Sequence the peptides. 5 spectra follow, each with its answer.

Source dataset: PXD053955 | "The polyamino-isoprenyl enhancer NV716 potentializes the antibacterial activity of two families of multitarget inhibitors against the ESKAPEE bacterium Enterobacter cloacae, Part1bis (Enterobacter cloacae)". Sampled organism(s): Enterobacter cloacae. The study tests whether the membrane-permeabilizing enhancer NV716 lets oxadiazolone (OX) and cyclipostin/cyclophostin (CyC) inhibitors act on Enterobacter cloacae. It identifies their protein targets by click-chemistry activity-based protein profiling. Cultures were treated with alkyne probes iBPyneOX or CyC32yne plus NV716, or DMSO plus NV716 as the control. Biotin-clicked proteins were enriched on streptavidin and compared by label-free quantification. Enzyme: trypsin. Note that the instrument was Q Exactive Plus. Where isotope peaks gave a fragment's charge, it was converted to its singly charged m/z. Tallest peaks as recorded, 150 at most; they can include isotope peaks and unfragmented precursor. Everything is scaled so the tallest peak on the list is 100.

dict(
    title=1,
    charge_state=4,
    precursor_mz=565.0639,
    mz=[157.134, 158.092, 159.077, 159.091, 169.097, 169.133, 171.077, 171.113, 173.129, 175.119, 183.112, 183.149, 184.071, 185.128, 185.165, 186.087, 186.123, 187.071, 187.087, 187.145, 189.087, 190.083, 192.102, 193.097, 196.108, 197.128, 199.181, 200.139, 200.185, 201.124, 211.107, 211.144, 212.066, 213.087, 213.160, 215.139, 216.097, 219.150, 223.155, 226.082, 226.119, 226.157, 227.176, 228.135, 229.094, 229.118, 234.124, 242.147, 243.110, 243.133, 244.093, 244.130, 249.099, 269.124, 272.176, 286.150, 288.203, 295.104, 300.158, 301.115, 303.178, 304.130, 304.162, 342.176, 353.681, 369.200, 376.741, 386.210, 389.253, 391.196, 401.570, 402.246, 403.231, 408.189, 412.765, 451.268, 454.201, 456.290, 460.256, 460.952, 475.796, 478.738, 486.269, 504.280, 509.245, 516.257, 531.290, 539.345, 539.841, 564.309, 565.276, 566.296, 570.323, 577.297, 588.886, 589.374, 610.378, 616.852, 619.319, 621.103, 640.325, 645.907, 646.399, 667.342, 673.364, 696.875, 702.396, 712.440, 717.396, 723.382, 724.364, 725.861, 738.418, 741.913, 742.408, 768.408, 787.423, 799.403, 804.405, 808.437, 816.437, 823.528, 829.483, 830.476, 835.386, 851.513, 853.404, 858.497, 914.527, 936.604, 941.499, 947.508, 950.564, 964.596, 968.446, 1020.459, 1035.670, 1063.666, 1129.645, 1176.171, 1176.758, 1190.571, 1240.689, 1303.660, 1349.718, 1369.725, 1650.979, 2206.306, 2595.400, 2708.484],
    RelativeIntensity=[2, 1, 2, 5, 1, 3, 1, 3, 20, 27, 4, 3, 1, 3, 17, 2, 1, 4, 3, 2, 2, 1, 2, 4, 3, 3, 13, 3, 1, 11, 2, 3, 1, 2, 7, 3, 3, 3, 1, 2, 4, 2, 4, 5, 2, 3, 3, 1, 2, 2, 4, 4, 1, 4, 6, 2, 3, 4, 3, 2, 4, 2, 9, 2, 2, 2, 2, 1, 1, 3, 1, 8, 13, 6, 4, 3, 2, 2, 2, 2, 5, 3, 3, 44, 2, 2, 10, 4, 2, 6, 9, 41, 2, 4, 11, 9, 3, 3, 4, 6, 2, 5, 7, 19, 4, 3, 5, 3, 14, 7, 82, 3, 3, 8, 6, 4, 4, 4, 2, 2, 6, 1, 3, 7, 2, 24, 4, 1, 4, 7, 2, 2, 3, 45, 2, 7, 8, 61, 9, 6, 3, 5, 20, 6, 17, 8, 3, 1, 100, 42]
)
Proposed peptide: DKQRPIILVLNNEGYTVER, probability 99%
Explained peaks: 158.092 [y1-NH3], 175.119 [y1], 226.119 [b2-H2O], 244.130 [b2], 286.150 [y2-H2O], 301.115 [internal-NEG], 304.162 [y2], 342.176 [internal-LNN], 353.681 [y6-H2O^2], 403.231 [y3], 486.269 [y4-H2O], 504.280 [y4], 667.342 [y5], 724.364 [y6], 808.437 [y14-NH3^2], 851.513 [b7], 853.404 [y7], 936.604 [a8], 964.596 [b8], 1035.670 [a9], 1063.666 [b9], 1176.758 [b10]

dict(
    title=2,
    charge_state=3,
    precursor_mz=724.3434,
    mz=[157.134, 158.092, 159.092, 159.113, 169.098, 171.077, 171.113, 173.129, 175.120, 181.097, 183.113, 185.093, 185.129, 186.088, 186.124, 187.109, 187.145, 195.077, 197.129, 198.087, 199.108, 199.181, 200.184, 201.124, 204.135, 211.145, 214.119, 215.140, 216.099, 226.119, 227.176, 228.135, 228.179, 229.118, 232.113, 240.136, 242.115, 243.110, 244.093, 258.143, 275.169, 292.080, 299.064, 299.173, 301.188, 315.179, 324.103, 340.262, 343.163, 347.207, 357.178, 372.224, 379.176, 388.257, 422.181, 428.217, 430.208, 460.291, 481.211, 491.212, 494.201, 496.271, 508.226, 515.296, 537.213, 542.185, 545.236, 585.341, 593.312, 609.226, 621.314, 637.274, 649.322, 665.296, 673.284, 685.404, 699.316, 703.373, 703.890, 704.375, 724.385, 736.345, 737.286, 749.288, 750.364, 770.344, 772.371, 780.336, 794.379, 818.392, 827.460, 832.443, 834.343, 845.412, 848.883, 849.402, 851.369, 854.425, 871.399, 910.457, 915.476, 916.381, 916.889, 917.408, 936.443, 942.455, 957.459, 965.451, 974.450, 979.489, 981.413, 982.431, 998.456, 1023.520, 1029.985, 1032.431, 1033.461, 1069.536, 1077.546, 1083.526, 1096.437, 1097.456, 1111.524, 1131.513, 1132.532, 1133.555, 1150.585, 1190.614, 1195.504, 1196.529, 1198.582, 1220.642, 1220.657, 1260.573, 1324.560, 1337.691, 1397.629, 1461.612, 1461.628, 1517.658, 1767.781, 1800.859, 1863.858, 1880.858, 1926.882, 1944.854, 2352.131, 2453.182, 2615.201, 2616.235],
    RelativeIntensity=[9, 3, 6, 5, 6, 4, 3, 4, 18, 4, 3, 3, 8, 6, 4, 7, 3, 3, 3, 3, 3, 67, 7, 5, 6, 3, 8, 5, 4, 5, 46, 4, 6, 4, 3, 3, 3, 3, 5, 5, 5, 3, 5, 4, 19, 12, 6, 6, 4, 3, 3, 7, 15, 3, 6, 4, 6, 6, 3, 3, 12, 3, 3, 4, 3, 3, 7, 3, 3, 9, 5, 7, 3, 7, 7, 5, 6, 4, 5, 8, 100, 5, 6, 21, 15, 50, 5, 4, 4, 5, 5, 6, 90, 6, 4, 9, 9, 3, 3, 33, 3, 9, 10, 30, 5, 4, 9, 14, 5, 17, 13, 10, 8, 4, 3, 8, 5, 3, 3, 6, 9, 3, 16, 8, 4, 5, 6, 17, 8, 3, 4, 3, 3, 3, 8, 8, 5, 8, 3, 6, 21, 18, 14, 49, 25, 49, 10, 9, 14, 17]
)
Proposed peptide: LLLANGQHEVDFPQDDGM(ox)R, probability 99%
Explained peaks: 158.092 [y1-NH3], 175.120 [y1], 199.181 [a2], 200.184 [a2+i], 227.176 [b2], 228.179 [b2+i], 243.110 [internal-ANG], 299.173 [internal-LAN], 315.179 [y3-CH4SO], 340.262 [b3], 379.176 [y3], 430.208 [y4-CH4SO], 491.212 [y8^2], 494.201 [y4], 545.236 [y5-CH4SO], 609.226 [y5], 737.286 [y6], 770.344 [y7-CH4SO], 834.343 [y7], 916.381 [y16^2], 916.889 [y16^2+i], 917.408 [y8-CH4SO], 981.413 [y8], 1096.437 [y9], 1131.513 [y10-CH4SO], 1190.614 [b11], 1195.504 [y10], 1324.560 [y11], 1337.691 [b12], 1461.612 [y12], 1767.781 [y16-CH4SO], 1880.858 [y17-CH4SO], 1944.854 [y17]

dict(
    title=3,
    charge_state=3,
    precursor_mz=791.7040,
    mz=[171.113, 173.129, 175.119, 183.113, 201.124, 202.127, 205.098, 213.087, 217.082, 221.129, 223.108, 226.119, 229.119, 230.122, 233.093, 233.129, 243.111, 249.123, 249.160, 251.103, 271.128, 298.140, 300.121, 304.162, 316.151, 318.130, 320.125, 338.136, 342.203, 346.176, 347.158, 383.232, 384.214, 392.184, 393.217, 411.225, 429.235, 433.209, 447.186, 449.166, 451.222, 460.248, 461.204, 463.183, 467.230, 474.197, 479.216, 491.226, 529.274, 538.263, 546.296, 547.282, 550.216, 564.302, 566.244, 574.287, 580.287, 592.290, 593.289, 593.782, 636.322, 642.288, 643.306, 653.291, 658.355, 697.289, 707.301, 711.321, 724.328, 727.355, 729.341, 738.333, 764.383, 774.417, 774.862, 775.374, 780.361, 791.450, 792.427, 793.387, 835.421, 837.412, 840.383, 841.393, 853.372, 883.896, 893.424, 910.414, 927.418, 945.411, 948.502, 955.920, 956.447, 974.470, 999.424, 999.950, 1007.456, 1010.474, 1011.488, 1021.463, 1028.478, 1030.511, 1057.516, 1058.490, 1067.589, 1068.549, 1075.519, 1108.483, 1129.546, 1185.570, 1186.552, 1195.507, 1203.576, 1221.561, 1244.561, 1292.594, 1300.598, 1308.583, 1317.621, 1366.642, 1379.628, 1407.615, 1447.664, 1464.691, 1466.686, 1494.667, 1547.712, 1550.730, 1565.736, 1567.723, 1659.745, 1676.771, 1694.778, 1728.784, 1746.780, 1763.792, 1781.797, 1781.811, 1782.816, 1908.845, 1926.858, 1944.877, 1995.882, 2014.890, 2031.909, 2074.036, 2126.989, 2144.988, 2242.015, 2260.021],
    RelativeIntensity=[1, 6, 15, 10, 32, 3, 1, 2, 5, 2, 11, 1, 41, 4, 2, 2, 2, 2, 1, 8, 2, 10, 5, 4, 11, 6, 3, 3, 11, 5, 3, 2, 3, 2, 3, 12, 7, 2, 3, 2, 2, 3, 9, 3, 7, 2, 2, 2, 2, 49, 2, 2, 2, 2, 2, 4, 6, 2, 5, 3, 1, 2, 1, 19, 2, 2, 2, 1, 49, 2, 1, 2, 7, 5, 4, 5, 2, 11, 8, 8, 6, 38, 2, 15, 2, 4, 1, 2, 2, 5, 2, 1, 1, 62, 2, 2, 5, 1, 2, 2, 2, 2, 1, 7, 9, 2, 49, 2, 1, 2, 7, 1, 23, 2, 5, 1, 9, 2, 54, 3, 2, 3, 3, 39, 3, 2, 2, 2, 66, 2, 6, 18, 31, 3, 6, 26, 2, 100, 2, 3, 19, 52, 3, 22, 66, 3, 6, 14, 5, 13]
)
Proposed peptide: LDLSYSETFNQTHLADAYER, probability 99%
Explained peaks: 175.119 [y1], 201.124 [a2], 202.127 [a2+i], 217.082 [internal-SE], 221.129 [internal-TF-CO], 223.108 [internal-SY-CO], 229.119 [b2], 230.122 [b2+i], 233.093 [internal-SY-H2O], 243.111 [internal-NQ], 249.123 [internal-TF], 251.103 [internal-SY], 298.140 [internal-DLS-H2O], 300.121 [internal-SET-H2O], 304.162 [y2], 316.151 [internal-DLS], 318.130 [internal-SET], 320.125 [internal-SYS-H2O], 338.136 [internal-SYS], 342.203 [b3], 411.225 [b4-H2O], 429.235 [b4], 451.222 [internal-LSYS], 467.230 [y3], 479.216 [internal-DLSY], 491.226 [internal-TFNQ], 538.263 [y4], 574.287 [b5-H2O], 593.289 [y10-H2O^2], 593.782 [y10-NH3^2], 653.291 [y5], 707.301 [y6-NH3], 724.328 [y6], 774.862 [y13-NH3^2], 837.412 [y7], 974.470 [y8], 1007.456 [y17-H2O^2], 1057.516 [y9-H2O], 1058.490 [y9-NH3], 1075.519 [y9], 1185.570 [y10-H2O], 1186.552 [y10-NH3], 1203.576 [y10], 1300.598 [y11-NH3], 1317.621 [y11], 1447.664 [y12-NH3], 1464.691 [y12], 1565.736 [y13], 1676.771 [y14-H2O], 1694.778 [y14], 1763.792 [y15-H2O], 1781.811 [y15], 1782.816 [y15+i], 1926.858 [y16-H2O], 1944.877 [y16], 2014.890 [y17-NH3], 2031.909 [y17], 2126.989 [y18-H2O], 2144.988 [y18], 2242.015 [y19-H2O], 2260.021 [y19]

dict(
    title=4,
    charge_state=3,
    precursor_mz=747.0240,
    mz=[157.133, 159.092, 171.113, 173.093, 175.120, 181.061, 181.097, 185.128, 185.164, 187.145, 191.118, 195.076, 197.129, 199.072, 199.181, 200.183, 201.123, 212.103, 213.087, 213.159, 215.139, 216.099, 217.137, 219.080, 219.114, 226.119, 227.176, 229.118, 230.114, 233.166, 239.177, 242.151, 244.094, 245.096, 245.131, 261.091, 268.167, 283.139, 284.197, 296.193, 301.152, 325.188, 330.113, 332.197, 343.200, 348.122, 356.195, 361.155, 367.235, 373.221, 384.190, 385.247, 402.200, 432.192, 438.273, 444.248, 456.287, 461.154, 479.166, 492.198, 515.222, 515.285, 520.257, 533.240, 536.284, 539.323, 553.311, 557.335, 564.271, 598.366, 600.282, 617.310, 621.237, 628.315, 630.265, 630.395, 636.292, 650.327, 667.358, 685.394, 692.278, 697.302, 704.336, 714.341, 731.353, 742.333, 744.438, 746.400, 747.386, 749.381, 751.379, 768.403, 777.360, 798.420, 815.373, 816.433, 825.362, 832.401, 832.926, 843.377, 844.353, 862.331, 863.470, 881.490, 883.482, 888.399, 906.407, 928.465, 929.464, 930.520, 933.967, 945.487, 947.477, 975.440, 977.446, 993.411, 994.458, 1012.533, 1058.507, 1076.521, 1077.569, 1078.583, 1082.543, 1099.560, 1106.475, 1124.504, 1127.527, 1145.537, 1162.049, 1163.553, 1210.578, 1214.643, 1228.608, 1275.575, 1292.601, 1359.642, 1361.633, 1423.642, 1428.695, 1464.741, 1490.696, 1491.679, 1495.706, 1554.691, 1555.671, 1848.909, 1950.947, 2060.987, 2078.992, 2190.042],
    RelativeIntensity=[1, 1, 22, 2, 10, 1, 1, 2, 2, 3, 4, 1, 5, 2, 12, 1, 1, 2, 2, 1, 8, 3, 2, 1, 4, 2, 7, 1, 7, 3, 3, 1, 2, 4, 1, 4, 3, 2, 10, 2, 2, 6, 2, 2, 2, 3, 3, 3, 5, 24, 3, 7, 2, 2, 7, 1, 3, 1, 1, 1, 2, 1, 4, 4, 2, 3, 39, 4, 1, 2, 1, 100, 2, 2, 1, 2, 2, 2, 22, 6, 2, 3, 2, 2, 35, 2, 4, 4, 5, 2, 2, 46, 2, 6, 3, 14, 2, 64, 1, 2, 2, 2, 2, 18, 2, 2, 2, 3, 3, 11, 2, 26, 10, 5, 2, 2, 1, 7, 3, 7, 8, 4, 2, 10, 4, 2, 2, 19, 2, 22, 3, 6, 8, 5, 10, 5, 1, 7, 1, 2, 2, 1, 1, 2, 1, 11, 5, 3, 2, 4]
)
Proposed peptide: AVITATQMMESMITNPM(ox)PTR, probability 99%
Explained peaks: 171.113 [b2], 173.093 [internal-TA], 175.120 [y1], 185.164 [internal-VI-CO], 187.145 [internal-IT-CO], 197.129 [internal-IT-H2O], 212.103 [internal-NP], 213.159 [internal-VI], 215.139 [internal-IT], 216.099 [internal-TN], 217.137 [internal-MI-CO], 219.080 [internal-SM], 230.114 [internal-TQ], 245.096 [internal-PM(ox)], 245.131 [internal-MI], 261.091 [internal-ME], 283.139 [internal-ATQ-H2O], 284.197 [b3], 301.152 [internal-ATQ], 330.113 [internal-MES-H2O], 348.122 [internal-MES], 356.195 [y3-NH3], 361.155 [internal-TQM], 367.235 [b4-H2O], 373.221 [y3], 385.247 [b4], 402.200 [internal-TATQ], 432.192 [internal-ATQM], 438.273 [b5-H2O], 456.287 [b5], 479.166 [internal-MMES], 492.198 [internal-TQMM], 520.257 [y4], 539.323 [b6-H2O], 553.311 [y5-CH4SO], 557.335 [b6], 600.282 [y5-NH3], 617.310 [y5], 667.358 [y6-CH4SO], 685.394 [b7], 731.353 [y6], 768.403 [y7-CH4SO], 798.420 [b8-H2O], 815.373 [y7-NH3], 816.433 [b8], 832.401 [y7], 881.490 [y8-CH4SO], 928.465 [y8-NH3], 929.464 [b9-H2O], 945.487 [y8], 947.477 [b9], 1012.533 [y9-CH4SO], 1058.507 [b10-H2O], 1076.521 [b10], 1099.560 [y10-CH4SO], 1145.537 [b11-H2O], 1163.553 [b11], 1228.608 [y11-CH4SO], 1275.575 [y11-NH3], 1292.601 [y11], 1359.642 [y12-CH4SO], 1423.642 [y12], 1490.696 [y13-CH4SO], 1554.691 [y13]

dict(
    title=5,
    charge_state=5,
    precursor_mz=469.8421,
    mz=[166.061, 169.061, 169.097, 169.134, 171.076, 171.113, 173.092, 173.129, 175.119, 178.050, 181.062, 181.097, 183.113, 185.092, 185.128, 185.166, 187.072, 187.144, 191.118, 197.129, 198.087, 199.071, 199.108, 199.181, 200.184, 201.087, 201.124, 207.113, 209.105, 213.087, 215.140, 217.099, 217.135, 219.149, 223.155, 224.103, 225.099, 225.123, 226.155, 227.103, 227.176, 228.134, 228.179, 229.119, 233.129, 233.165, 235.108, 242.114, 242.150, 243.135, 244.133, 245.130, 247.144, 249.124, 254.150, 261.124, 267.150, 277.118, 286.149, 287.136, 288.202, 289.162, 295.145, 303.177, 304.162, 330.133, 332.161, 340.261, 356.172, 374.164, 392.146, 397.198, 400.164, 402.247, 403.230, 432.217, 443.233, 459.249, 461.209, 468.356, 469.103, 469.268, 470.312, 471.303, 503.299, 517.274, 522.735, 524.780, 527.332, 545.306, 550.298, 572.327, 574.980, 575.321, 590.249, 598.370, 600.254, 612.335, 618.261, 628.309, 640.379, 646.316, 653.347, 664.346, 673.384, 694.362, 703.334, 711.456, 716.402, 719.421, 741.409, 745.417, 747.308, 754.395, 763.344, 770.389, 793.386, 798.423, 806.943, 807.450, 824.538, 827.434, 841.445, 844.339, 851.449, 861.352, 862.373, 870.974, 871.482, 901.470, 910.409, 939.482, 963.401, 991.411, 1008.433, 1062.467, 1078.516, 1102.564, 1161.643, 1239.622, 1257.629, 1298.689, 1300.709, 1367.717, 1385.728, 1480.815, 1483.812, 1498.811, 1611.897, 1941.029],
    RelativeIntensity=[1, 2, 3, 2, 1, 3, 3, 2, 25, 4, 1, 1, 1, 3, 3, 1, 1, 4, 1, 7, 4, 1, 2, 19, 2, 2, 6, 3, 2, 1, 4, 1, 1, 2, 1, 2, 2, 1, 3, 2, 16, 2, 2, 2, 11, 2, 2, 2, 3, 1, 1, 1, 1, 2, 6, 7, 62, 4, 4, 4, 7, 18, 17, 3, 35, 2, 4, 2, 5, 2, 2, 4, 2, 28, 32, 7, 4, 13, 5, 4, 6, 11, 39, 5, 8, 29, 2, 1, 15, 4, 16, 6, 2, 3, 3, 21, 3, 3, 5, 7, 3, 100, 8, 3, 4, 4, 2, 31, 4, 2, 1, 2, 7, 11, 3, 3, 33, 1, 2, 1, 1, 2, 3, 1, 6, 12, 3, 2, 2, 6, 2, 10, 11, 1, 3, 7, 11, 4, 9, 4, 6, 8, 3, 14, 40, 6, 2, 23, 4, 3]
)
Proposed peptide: GSPYAEELISHLRPHC(cam)TLHK, probability 90%
Explained peaks: 224.103 [b3-H2O], 242.114 [b3], 267.150 [y2-NH3], 524.780 [y8^2], 741.409 [y12-NH3^2], 870.974 [y14^2], 871.482 [y14^2+i], 1161.643 [y9], 1298.689 [y10], 1367.717 [y11-H2O], 1385.728 [y11], 1480.815 [y12-H2O], 1498.811 [y12], 1611.897 [y13], 1941.029 [y16]